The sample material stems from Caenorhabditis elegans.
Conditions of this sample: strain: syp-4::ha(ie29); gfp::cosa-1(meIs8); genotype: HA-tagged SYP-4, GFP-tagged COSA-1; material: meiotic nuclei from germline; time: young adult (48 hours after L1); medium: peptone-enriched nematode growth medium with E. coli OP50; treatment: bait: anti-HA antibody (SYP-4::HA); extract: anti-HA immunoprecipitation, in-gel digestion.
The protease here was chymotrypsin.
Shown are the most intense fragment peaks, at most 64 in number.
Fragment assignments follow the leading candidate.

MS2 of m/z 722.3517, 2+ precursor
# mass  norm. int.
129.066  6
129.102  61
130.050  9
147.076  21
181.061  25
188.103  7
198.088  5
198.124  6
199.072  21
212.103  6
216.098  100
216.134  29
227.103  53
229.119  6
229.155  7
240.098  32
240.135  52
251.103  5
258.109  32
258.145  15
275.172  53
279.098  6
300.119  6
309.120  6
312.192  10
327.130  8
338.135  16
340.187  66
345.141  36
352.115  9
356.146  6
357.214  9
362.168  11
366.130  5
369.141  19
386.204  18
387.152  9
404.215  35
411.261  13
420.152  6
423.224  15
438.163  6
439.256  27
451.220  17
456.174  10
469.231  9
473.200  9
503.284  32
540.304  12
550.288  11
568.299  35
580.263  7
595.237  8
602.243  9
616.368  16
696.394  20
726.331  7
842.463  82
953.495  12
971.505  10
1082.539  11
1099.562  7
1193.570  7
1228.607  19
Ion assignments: 147.076 = y1+ +Q, 275.172 = y2+ +K, 404.215 = y3+ +E, 503.284 = y4+ +V, 616.368 = y5+ +I, 842.463 = y7+ +PE, 971.505 = y8+ +E, 1099.562 = y9+ +Q, 550.288 = y9++, 1228.607 = y10+ +E, 216.098 = b2+ +SQ, 345.141 = b3+ +E, 473.200 = b4+ +Q, 602.243 = b5+ +E, 129.066 = y1-H2O+, 130.050 = y1-NH3+, 258.145 = y2-NH3+, 386.204 = y3-H2O+, 953.495 = y8-H2O+, 1082.539 = y9-NH3+, 198.088 = b2-H2O+, 199.072 = b2-NH3+, 327.130 = b3-H2O+, 456.174 = b4-NH3+, 188.103 = a2+, 227.103 = internal-EP, 229.119 = internal-VE, 240.098 = internal-QE-H2O, 258.109 = internal-QE, 338.135 = internal-EPE-H2O, 340.187 = internal-PEI, 356.146 = internal-EPE, 357.214 = internal-VEK, 369.141 = internal-EQE-H2O, 387.152 = internal-EQE, 439.256 = internal-PEIV, 469.231 = internal-EPEI, 568.299 = internal-PEIVE, 696.394 = internal-PEIVEK
Potential peptides:
1. SQEQEPEIVEKQ 0.99
Modified residues: none
Theoretical neutral mass: 1442.6889 Da
Error: -0.0 ppm
Matched intensity: 73%
Backbone bonds with an ion: 9 of 11
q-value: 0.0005
Organism: Caenorhabditis elegans
Measured neutral mass: 1442.689 Da
Termini: one end was not made by the enzyme